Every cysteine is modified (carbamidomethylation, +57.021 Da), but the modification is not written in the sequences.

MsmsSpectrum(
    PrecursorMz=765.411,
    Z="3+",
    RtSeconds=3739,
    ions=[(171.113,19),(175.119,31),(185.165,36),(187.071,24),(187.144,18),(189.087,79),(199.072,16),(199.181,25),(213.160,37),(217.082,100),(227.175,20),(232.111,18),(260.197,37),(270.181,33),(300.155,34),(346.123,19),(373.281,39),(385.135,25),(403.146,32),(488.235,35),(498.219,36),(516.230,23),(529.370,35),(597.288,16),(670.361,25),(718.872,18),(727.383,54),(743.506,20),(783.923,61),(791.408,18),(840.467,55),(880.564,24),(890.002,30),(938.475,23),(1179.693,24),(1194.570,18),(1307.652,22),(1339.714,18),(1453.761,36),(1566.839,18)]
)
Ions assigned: 260.197 y2 | 373.281 y3 | 187.144 y3²⁺ | 529.370 y5 | 743.506 y7 | 880.564 y8 | 1179.693 y11 | 1339.714 y12 | 670.361 y12²⁺ | 1453.761 y13 | 727.383 y13²⁺ | 1566.839 y14 | 783.923 y14²⁺ | 840.467 y15²⁺ | 890.002 y16²⁺ | 217.082 b2 | 346.123 b3 | 403.146 b4 | 516.230 b5 | 718.872 y13-NH3²⁺ | 199.072 b2-H2O | 385.135 b4-H2O | 498.219 b5-H2O | 597.288 b6-H2O | 938.475 b9-NH3 | 189.087 a2 | 488.235 a5 | 171.113 internal GL | 185.165 internal LV-CO | 187.071 internal EG | 199.181 internal II-CO | 213.160 internal LV | 227.175 internal II | 270.181 internal GLV | 300.155 internal EGL
Interpretation: SEEGLVIINCGNQHTIGVLLK
Match probability: 0.99
Modifications: only the fixed ones
Formula: C99H168N28O32S
Calculated mass: 2293.2100 Da
Share of listed intensity explained: 92%
Neutral mass: 2293.211 Da

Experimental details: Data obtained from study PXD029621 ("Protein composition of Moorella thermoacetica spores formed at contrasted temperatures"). Sample source (organism): Moorella thermoacetica ATCC 39073. The enzyme used for digestion was trypsin. For these measurements the instrument was Exactive Plus and fragmentation was done by HCD.